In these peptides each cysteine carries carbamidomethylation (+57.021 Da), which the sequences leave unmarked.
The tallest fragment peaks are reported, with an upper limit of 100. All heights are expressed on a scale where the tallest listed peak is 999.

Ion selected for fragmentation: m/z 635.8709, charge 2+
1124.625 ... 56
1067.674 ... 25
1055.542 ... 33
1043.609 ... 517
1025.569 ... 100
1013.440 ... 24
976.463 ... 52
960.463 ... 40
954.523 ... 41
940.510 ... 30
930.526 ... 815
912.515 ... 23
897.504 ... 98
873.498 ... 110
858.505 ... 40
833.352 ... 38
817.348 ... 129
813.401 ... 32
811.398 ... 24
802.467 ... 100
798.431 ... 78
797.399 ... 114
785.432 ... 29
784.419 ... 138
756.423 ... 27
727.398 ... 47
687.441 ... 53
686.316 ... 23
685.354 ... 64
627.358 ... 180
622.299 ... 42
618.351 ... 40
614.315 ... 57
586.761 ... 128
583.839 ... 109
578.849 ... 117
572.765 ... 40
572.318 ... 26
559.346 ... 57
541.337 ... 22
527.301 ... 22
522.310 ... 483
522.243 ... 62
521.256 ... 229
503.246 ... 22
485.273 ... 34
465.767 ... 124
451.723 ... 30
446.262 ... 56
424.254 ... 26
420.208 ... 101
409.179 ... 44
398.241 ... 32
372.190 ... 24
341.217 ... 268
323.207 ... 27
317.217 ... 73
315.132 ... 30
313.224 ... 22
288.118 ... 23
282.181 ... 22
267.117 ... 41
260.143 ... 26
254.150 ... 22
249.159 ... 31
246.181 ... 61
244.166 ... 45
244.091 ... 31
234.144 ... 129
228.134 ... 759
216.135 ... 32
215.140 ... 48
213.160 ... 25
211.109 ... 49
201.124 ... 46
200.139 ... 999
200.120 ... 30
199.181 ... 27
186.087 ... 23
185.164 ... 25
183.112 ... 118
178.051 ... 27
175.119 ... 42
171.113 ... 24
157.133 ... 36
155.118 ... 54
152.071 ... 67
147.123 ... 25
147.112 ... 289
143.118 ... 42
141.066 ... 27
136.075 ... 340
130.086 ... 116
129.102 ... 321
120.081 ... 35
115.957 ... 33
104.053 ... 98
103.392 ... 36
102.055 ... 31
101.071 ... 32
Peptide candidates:
#1 NLLGADKIEAVK - very strong, 99%
Mods: none
Precursor error: -1.6 ppm
Intensity explained: 62%
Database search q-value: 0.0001
Protein match: Endoplasmin homolog (AXG93_4324s1130, A0A176VZX9)
Observed mass: 1269.727 Da
Stretches of unproven order: none
Assigned peaks: 102.055 is imm(E), 129.102 is y1-H2O, 130.086 is y1-NH3, 143.118 is int(LG-CO), 147.112 is y1, 171.113 is int(LG), 200.139 is a2, 211.109 is b2-NH3, 228.134 is b2, 244.091 is int(GAD), 246.181 is y2, 313.224 is a3, 317.217 is y3, 323.207 is b3-H2O, 341.217 is b3, 372.190 is int(GADK), 398.241 is b4, 446.262 is y4, 465.767 is y9++, 522.310 is y10++, 541.337 is y5-H2O, 559.346 is y5, 578.849 is y11++, 627.358 is parent-NH3++, 687.441 is y6, 785.432 is y7-NH3, 802.467 is y7, 873.498 is y8, 912.515 is y9-H2O, 930.526 is y9, 954.523 is b9, 1025.569 is b10, 1043.609 is y10, 1124.625 is b11

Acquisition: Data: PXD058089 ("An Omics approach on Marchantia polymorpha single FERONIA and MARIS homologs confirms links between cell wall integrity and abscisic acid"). The sample was taken from Marchantia polymorpha. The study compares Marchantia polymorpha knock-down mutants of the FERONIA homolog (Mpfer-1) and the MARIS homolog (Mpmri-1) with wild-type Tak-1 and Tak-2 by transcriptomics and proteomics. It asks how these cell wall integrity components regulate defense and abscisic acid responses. Cleavage enzyme: trypsin. The instrument in this experiment was Q Exactive Plus; ions were fragmented by HCD.